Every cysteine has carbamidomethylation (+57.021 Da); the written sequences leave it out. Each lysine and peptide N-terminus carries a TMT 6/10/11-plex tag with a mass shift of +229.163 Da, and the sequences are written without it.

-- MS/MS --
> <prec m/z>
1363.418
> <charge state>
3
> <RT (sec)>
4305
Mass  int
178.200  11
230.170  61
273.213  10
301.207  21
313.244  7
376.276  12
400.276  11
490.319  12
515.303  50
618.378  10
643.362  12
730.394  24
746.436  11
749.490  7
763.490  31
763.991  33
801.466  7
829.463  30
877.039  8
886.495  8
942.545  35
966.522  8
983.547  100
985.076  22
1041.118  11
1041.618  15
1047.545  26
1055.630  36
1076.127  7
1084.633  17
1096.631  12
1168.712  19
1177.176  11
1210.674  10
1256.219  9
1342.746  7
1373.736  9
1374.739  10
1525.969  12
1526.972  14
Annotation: 376.276 is y1, 490.319 is y2, 618.378 is y3, 746.436 is y4, 1047.545 is y7, 301.207 is b1, 400.276 is b2, 515.303 is b3, 643.362 is b4, 730.394 is b5, 829.463 is b6, 942.545 is b7, 1055.630 is b8, 1168.712 is b9, 1525.969 is b10, 763.490 is b10^2, 1041.118 is b15^2, 1084.633 is b16^2, 886.495 is y6-CH4SO, 983.547 is y7-CH4SO, 1096.631 is y8-CH4SO, 1210.674 is y9-CH4SO, 1373.736 is y10-CH4SO, 1076.127 is b16-NH3^2, 273.213 is a1, 801.466 is a6, 230.170 is whole tag, 763.991 is b10^2 M+1, 1041.618 is b15^2 M+1, 1374.739 is y10-CH4SO M+1, 1526.972 is b10 M+1
Potential peptides:
- AVDQSVLLLKPESELSPSWIYNLPGM[+15.9949]QQNK - 99%
Explained intensity: 88%
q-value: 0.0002
Taxon: Mus musculus
Measured neutral mass: 4087.232 Da

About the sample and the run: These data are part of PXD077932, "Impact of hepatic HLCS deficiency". The origin of the sample is Mus musculus. Recorded for this sample: run type: fraction series; material: liver; genotype: Hlcs floxed; time: 24 h fasted; tmt mix: eGFP-injected control and iCre-injected Hlcs liver knockout; fraction: 11. Protease: trypsin. Tandem mass spectra were obtained on Orbitrap Fusion Lumos by means of HCD fragmentation.